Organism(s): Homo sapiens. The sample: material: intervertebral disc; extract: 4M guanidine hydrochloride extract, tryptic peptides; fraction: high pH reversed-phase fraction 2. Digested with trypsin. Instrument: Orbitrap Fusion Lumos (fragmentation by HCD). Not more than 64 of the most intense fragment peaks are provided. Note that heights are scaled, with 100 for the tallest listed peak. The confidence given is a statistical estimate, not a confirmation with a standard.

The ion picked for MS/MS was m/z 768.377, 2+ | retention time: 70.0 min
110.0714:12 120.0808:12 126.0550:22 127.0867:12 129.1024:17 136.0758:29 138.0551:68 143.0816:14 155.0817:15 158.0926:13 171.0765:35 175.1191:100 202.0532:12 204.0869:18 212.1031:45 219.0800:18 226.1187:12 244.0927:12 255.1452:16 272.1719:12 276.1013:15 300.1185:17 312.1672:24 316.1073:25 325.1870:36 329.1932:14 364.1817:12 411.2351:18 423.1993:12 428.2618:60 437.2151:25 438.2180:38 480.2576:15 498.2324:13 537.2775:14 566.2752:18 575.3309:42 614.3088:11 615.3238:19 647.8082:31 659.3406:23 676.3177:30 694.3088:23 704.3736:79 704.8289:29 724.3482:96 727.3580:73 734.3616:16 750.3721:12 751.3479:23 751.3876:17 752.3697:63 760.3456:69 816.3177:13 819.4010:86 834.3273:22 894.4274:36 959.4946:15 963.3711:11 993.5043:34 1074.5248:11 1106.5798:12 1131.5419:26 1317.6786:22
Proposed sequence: AM(+15.99)PNLVSLHLQHC(+57.02)
Confidence: very high
Elemental formula: C65H106N20O19S2; Monoisotopic mass: 1534.7385 Da; Share of listed intensity explained: 18%; Protein match: Chondroadherin (CHAD, O15335); Protein positions: 73-85; Protein's organism: Homo sapiens; Termini: one end was not made by the enzyme; Order not shown by the fragments: A1-M2, P3-N4, S7-L8, H9-Q11, H12-C13
Peak identities: 110.0714 immonium H; 155.0817 b2-CH4SO; 219.0800 b2; 316.1073 y2; 659.3406 y11^2; 694.3088 y5; 724.3482 y12-NH3^2; 894.4274 y7; 993.5043 y8; 1106.5798 y9; 1317.6786 y11